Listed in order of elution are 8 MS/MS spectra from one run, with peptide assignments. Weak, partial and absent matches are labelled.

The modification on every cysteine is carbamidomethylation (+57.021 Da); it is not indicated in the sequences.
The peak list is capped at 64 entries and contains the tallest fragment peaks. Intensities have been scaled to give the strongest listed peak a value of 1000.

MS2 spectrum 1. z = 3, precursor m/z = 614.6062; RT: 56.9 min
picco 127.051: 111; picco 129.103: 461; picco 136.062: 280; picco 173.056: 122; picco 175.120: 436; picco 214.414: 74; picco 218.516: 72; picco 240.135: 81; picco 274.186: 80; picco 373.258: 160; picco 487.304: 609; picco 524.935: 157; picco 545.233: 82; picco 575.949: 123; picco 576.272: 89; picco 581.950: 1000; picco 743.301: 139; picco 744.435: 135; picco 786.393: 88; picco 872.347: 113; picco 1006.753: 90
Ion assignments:
b2+	173.056
y1+	175.120
y2+	274.186
y3+	373.258
y4+	487.304
b5+	545.233
prec-H3PO4+++	581.950
b7-H3PO4+	743.301
y6+	744.435
y13-H3PO4++	786.393
b8-H3PO4+	872.347
First choice: GDESRS[+79.9663]EEQEKNVVR (confidence 0.70); GDES[+79.9663]RSEEQEKNVVR (confidence 0.25)
Protein match: Host cell factor homolog hcf-1 (hcf-1, G5EC23)

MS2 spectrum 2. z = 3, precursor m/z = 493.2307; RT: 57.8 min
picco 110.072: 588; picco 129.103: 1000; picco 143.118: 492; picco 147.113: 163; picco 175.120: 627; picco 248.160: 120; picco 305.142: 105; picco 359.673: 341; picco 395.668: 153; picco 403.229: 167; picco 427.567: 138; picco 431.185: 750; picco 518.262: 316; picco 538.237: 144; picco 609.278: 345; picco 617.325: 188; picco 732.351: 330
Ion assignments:
imm H	110.072
y1+	175.120
b5++	305.142
y3+	403.229
b7++	431.185
y4+	518.262
b9++	538.237
b5+	609.278
y5+	617.325
y6+	732.351
First choice: AHREDHDVDLDR (confidence 0.99)
Mods: none | Formula: C59H92N22O23 | Protein match: Intermediate filament protein ifc-2 (ifc-2, Q21067)

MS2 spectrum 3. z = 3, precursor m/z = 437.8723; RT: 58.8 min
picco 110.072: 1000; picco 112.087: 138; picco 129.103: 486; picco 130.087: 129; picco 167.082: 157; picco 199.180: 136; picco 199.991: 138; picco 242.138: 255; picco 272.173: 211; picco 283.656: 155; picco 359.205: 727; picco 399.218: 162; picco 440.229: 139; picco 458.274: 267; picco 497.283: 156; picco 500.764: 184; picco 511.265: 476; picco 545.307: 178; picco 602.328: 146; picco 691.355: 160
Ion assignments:
imm R-NH3	112.087
y2+	272.173
y3+	359.205
b4-H3PO4+	440.229
y4+	458.274
b5-H3PO4+	511.265
y5+	545.307
y6+	602.328
First choice: RVDS[+79.9663]ATGSVSPR (confidence 0.98)
Mods: phosphorylation on S4 | Formula: C49H87N18O22P | Protein match: pantothenate kinase (pnk-1, H2KYP7)

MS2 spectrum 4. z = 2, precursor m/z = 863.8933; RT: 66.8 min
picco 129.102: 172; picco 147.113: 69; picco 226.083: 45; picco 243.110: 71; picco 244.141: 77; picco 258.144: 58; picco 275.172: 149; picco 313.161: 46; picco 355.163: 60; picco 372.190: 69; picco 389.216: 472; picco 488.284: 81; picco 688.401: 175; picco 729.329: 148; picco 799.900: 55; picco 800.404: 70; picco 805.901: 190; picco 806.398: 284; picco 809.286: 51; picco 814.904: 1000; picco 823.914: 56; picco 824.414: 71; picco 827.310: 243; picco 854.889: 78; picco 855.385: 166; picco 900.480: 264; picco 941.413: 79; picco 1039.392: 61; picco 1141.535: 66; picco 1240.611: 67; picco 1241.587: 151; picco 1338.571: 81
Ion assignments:
y1-H2O+	129.102
y1+	147.113
internal-NQ	243.110
b2+	244.141
y2-NH3+	258.144
y2+	275.172
b3-H3PO4+	313.161
y3-NH3+	372.190
y3+	389.216
y4+	488.284
y6+	688.401
b7-H3PO4+	729.329
prec-H3PO4++	814.904
b7+	827.310
prec-H2O++	854.889
prec-NH3++	855.385
y8+	900.480
b9-H3PO4+	941.413
b9+	1039.392
b11-H3PO4+	1141.535
b12+	1338.571
First choice: RSS[+79.9663]SNTNPDSLVNQK (confidence 0.65); RSSS[+79.9663]NTNPDSLVNQK (confidence 0.20); RS[+79.9663]SSNTNPDSLVNQK (confidence 0.10); RSSSNT[+79.9663]NPDSLVNQK (confidence 0.05)
Protein match: Ras-associating domain-containing protein (lin-33, Q9TYQ5)

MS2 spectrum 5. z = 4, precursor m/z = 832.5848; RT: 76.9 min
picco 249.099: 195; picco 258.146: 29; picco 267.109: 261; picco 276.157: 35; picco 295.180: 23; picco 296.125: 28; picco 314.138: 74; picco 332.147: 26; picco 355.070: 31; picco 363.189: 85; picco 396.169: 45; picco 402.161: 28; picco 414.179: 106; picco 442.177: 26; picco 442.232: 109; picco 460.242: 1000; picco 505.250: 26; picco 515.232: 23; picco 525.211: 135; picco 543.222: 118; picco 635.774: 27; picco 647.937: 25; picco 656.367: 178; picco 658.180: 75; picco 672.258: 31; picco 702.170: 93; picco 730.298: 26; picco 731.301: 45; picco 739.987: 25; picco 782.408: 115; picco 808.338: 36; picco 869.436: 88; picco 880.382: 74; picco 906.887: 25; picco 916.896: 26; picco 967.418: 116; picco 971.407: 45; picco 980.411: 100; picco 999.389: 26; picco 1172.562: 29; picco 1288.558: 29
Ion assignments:
b2-H2O+	249.099
y2-H2O+	258.146
b2+	267.109
y2+	276.157
internal-PSE-H2O	296.125
internal-PSE	314.138
y3+	363.189
b3-H2O+	396.169
b3+	414.179
y4-H2O+	442.232
y4+	460.242
b4-H2O+	525.211
b4+	543.222
y12-H2O++	635.774
y6+	656.367
b12++	730.298
y20+++	731.301
y8-H3PO4+	782.408
b14++	808.338
y9-H3PO4+	869.436
y8+	880.382
b16-H3PO4++	906.887
y9+	967.418
b17-H3PO4++	971.407
y12+	1288.558
First choice: EHFEPEDDHSHVVGS[+79.9663]QEYSASGS[+79.9663]PVPSEK (confidence 0.50); EHFEPEDDHSHVVGSQEYS[+79.9663]ASGS[+79.9663]PVPSEK (confidence 0.20); EHFEPEDDHSHVVGSQEY[+79.9663]SASGS[+79.9663]PVPSEK (confidence 0.20); EHFEPEDDHS[+79.9663]HVVGSQEYSASGS[+79.9663]PVPSEK (confidence 0.05)
Protein match: AO13 ankyrin (unc-44, Q17343)

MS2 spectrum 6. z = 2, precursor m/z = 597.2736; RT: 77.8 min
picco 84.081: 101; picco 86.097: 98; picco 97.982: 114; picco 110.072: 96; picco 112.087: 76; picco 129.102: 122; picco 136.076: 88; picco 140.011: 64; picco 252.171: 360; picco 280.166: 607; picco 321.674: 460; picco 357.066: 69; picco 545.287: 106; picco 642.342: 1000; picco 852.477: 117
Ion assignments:
imm L/I	86.097
imm R-NH3	112.087
y5++	321.674
y4+	545.287
y5+	642.342
y7+	852.477
First choice: SSS[+79.9663]PIPPLCR (confidence 0.45); SS[+79.9663]SPIPPLCR (confidence 0.25); S[+79.9663]SSPIPPLCR (confidence 0.20)
Protein match: Gamma-aminobutyric acid receptor subunit beta (gab-1, O18276)

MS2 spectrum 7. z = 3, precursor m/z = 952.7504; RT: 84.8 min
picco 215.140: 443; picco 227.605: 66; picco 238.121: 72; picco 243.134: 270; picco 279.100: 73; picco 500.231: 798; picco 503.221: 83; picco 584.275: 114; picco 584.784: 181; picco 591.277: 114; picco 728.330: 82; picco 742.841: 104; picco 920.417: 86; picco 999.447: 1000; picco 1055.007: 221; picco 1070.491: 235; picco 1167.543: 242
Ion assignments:
a2+	215.140
b2+	243.134
internal-YD	279.100
y9++	500.231
b4-H2O+	503.221
y11++	584.275
y5+	591.277
y6+	728.330
y14-H3PO4++	742.841
y9+	999.447
y20-H3PO4++	1055.007
y10+	1070.491
y11+	1167.543
First choice: ELYDEPEKGNVTFS[+79.9663]PAPSSHAESER (confidence 0.75); ELYDEPEKGNVT[+79.9663]FSPAPSSHAESER (confidence 0.15)
Protein match: AO13 ankyrin (unc-44, Q17343)

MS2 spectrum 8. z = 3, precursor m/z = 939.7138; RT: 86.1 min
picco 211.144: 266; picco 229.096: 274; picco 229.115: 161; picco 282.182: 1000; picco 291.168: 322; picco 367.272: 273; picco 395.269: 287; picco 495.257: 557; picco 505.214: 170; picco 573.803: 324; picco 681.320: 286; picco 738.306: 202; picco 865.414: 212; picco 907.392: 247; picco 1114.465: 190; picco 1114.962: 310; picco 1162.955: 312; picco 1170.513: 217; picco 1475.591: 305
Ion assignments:
internal-PL	211.144
b3+	282.182
y3+	291.168
a4+	367.272
b4+	395.269
y5+	495.257
b10++	573.803
y7+	681.320
y21-H3PO4++	1162.955
First choice: APLLTEQQHQPES[+79.9663]GEES[+79.9663]DGEGFGSK (confidence 0.85)
Mods: phosphorylation on S13 and phosphorylation on S17 | Formula: C111H171N31O51P2 | Protein match: AO13 ankyrin (unc-44, Q17343)

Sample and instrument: Sample source (organism): Caenorhabditis elegans. The sample: material: whole animals, neuronal proteins labelled by TurboID; genotype: pan-neuronal pkc-1(A160E) gain of function; pan-neuronal TurboID; time: young adult; extract: streptavidin-enriched proteins, phosphopeptides. Digest: trypsin. Setup: Q Exactive HF, HCD.